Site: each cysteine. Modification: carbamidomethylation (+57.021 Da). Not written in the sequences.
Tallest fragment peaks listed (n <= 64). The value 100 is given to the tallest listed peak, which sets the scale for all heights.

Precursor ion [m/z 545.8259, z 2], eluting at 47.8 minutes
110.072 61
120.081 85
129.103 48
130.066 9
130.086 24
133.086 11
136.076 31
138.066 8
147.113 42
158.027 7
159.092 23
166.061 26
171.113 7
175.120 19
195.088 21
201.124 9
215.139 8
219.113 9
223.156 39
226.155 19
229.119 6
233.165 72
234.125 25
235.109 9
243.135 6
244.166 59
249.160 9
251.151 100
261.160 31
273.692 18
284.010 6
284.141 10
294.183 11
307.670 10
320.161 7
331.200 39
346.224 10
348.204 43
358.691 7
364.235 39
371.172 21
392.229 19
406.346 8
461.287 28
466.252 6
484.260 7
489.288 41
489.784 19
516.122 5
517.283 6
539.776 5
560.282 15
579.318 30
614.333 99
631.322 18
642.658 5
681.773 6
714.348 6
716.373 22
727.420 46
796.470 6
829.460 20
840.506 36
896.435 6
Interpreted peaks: 147.113 (y1 +K), 244.166 (y2 +P), 331.200 (y3 +S), 517.283 (y4 +W), 614.333 (y5 +P), 307.670 (y5++), 727.420 (y6 +L), 840.506 (y7 +I), 489.288 (y8++ +H), 251.151 (b2 +LH), 364.235 (b3 +I), 129.103 (y1-H2O), 130.086 (y1-NH3), 226.155 (y2-H2O), 346.224 (b3-H2O), 223.156 (a2), 284.141 (PW internal), 371.172 (PWS internal), 461.287 (HILP internal), 484.260 (LPWS internal), 110.072 (imm H), 159.092 (imm W)
Possible peptides:
1. LHILPWSPK	0.99
Mods: none
Formula: C54H83N13O11
Monoisotopic mass: 1089.6335 Da
Share of listed intensity explained: 54%
Bond coverage: 8 of 8
Source protein: Pancreatic triacylglycerol lipase (PNLIP, P16233)
Location: 41-49
Protein's organism: Homo sapiens

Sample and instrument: Source species: Homo sapiens. Dissociation method: HCD.